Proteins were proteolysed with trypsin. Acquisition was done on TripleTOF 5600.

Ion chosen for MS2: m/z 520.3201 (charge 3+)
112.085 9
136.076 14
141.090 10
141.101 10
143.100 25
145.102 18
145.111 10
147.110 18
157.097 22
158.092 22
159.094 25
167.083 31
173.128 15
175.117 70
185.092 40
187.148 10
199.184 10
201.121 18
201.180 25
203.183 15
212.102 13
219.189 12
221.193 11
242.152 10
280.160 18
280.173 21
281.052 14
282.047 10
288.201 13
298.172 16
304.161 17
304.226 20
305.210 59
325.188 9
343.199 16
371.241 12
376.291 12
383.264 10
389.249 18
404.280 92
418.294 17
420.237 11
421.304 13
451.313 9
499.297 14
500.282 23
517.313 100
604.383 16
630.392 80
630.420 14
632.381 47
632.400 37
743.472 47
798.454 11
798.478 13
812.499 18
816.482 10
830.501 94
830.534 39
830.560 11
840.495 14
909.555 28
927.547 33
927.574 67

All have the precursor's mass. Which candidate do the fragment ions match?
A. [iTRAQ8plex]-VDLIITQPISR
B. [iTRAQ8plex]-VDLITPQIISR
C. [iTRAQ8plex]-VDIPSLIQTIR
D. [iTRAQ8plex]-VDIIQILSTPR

C, i.e. [iTRAQ8plex]-VDIPSLIQTIR.

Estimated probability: 99%
Peaks accounted for: 157.097 (int(PS-CO)), 158.092 (y1-NH3), 167.083 (int(PS-H2O)), 173.128 (int(SL-CO)), 175.117 (y1), 185.092 (int(PS)), 201.121 (int(SL)), 288.201 (y2), 305.210 (cleaved tag), 325.188 (int(IQT-H2O)), 343.199 (int(IQT)), 371.241 (y3-H2O), 376.291 (a1), 389.249 (y3), 404.280 (b1), 499.297 (y4-H2O), 500.282 (y4-NH3), 517.313 (y4), 630.392 (y5), 632.400 (b3), 743.472 (y6), 798.478 (b5-H2O), 812.499 (y7-H2O), 816.482 (b5), 830.501 (y7), 909.555 (y8-H2O), 927.574 (y8)